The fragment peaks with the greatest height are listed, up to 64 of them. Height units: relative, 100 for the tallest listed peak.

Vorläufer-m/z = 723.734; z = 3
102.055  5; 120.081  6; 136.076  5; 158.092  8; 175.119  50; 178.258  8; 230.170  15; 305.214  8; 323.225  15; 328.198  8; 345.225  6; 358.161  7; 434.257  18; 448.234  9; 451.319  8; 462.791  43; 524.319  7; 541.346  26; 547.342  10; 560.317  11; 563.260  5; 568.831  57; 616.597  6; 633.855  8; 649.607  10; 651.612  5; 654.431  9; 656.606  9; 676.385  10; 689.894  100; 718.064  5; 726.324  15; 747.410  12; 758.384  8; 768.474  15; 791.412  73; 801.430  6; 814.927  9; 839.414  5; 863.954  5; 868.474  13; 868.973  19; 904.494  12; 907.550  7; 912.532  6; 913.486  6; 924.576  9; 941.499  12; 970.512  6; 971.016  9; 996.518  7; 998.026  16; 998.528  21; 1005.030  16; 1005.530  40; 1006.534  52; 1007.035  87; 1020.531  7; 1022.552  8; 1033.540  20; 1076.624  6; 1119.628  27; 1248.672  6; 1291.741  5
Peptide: [TMTpro]-ELEDIEPDRNLPVGLR
Posterior probability: 99%
PTMs: a TMTpro tag on the N-terminus
Elemental formula: C88[13C]7H158N24[15N]2O31
Calculated mass: 2168.1762 Da
Matched intensity: 59%
From protein: Leiomodin-2 (Lmod2, Q3UHZ5)
Position in protein: 36-51
Residues the ladder does not order: P7-D8, P12-V13
Peak labels:
102.055,E immonium
158.092,y1-NH3
175.119,y1
305.214,whole tag
328.198,y3-NH3
345.225,y3
358.161,LED internal
434.257,b1
462.791,y8²⁺
524.319,y5-NH3
541.346,y5
547.342,b2
560.317,y10-NH3²⁺
568.831,y10²⁺
654.431,y6
676.385,b3
689.894,y12²⁺
718.064,precursor-NH3³⁺
747.410,y13²⁺
758.384,b10²⁺
768.474,y7
791.412,b4
814.927,b11²⁺
868.474,y15²⁺
868.973,y15²⁺ iso1
904.494,b5
907.550,y8-NH3
924.576,y8
941.499,b14²⁺
1033.540,b6
1119.628,y10-NH3
1248.672,y11-NH3

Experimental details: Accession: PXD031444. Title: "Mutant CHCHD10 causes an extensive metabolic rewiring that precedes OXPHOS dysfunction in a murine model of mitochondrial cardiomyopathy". Species: Mus musculus. Conditions of this sample: material: heart. Digestion of the proteins employed trypsin. Instrument = Orbitrap Fusion Lumos; fragmentation = HCD.